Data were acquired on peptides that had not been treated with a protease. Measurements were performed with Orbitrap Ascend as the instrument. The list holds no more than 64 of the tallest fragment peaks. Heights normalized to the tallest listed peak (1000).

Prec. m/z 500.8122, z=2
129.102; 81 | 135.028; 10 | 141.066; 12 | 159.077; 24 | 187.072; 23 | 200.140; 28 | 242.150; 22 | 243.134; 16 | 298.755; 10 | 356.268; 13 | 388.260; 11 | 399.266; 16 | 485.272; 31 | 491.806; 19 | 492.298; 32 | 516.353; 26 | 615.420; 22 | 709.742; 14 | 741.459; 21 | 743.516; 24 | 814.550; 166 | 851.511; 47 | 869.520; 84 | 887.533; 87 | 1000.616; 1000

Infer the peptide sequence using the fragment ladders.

The precursor m/z of 500.8122 at charge 2+ translates to a neutral mass of 999.610 Da.

Starting from water plus a proton (19.018), the y series reads from the C-terminus:
y ion 388.260: +369.242 = a stretch of undetermined residues
y ion 516.353: +128.093 = K
y ion 615.420: +99.067 = V
y ion 743.516: +128.096 = K
y ion 814.550: +71.034 = A
Intact peptide (MH+) less the final y ion: 186.07 = possibly W, or A + D, or E + G

Take a proton (1.007) as the start and read the b series from the N-terminus:
b ion 187.072: +186.065 = possibly W, or A + D, or E + G
b ion 485.272: +298.200 = a stretch of undetermined residues
b ion 741.459: +256.187 = maybe K + K
b ion 869.520: +128.061 = Q
Gap from the last b ion to MH+ - H2O: 113.09 = L/I

Joining the ladders at b 741.459 and y 388.260: 128.09 = K

Reading, N- to C-terminus: [186.065 Da]AKVKKQL (unresolved stretches are given as masses). Any L could be I.

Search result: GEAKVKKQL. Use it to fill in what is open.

Gap 186.065 -> GE (186.064)
Peptide mass: 999.608 Da (calculated).

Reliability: very strong, 99%
Assignments: 159.077 a2, 187.072 b2, 242.150 y2-H2O, 243.134 y2-NH3, 356.268 internal-KVK, 388.260 y3, 399.266 y7-NH3++, 485.272 b5, 491.806 precursor-H2O++, 492.298 precursor-NH3++, 516.353 y4, 615.420 y5, 741.459 b7, 743.516 y6, 814.550 y7, 851.511 b8-H2O, 869.520 b8, 1000.616 precursor